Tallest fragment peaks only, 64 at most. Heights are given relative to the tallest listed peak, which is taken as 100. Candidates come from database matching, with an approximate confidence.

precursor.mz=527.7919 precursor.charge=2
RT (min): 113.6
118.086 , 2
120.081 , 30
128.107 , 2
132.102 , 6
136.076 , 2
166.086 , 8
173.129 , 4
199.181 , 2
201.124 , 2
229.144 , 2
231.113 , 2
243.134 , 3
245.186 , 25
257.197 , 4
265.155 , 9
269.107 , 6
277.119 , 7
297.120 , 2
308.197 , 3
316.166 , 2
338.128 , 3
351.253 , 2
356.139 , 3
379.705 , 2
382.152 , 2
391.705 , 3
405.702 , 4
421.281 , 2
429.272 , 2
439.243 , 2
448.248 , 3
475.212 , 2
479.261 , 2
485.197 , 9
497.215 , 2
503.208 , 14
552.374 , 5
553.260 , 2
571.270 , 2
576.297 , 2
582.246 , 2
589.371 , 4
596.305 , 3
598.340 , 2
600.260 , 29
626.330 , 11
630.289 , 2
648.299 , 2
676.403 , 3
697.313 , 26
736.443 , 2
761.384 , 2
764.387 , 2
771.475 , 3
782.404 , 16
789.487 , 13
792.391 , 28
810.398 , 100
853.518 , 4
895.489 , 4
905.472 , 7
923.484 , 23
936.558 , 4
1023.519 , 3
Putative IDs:
  MHSFPPLLL (confidence 0.99)
Modifications: none
Monoisotopic mass: 1053.5681 Da
Bonds covered: 7 of 8
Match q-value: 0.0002
Taxon: Homo sapiens
Neutral mass: 1053.569 Da
Residues the ladder does not order: M1-H2
Peak annotations: 132.102 (y1), 245.186 (y2), 552.374 (y5), 269.107 (b2), 356.139 (b3), 503.208 (b4), 600.260 (b5), 697.313 (b6), 810.398 (b7), 405.702 (b7²⁺), 923.484 (b8), 338.128 (b3-H2O), 485.197 (b4-H2O), 582.246 (b5-H2O), 792.391 (b7-H2O), 905.472 (b8-H2O), 475.212 (a4), 782.404 (a7), 895.489 (a8), 308.197 (int(PPL)), 421.281 (int(PPLL)), 120.081 (immonium F)

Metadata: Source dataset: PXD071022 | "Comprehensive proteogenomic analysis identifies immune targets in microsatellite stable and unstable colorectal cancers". Organism: Homo sapiens. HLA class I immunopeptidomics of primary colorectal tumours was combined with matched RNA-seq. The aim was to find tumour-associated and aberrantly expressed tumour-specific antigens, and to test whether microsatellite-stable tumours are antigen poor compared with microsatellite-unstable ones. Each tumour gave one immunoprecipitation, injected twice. The sample: material: primary tumor tissue (colon); clinical group: colorectal adenocarcinoma; extract: HLA class I peptides (W6/32 immunoprecipitation). No enzymatic digestion preceded the measurement of these peptides. Instrument | Orbitrap Ascend.